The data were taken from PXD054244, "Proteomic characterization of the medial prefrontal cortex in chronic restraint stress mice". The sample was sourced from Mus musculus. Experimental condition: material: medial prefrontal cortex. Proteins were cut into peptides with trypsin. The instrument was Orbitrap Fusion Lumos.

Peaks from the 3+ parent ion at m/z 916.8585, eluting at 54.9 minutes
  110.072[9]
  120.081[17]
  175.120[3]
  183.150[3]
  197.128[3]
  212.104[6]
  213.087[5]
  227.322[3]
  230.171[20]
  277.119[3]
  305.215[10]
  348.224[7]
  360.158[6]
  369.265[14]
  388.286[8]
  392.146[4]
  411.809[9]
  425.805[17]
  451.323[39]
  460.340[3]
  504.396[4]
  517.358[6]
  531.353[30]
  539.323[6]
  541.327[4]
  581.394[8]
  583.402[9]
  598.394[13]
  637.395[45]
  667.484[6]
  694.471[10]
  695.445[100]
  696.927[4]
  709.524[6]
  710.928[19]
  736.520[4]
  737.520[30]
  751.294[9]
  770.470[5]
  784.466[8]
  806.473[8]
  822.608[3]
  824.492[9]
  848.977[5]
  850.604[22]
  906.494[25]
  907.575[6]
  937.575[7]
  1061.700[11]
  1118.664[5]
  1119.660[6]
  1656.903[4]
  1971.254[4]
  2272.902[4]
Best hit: [TMTpro]-K[TMTpro]IPNPDFFEDLEPFK[TMTpro], 0.99
Elemental formula: C112[13C]21H201N21[15N]6O34 | Calculated mass: 2747.5356 Da | Mass error: +6.6 ppm | Explained intensity: 75% | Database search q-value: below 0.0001 | Protein: Calnexin (Canx, P35564) | Protein's organism: Mus musculus
Peak annotations: y1 451.323, y2 598.394, y3 695.445, y3^2 348.224, y4 824.492, y5 937.575, b1 737.520, b1^2 369.265, b2 850.604, b2^2 425.805, b4 1061.700, b4^2 531.353, b6^2 637.395, b7^2 710.928, b8^2 784.466, b9^2 848.977, b10^2 906.494, y4-H2O 806.473, a1 709.524, a2 822.608, internal PN 212.104, internal PD 213.087, internal FE 277.119, internal PDF 360.158, internal FED 392.146, internal PDFFED 751.294, Imm-F 120.081, whole tag 305.215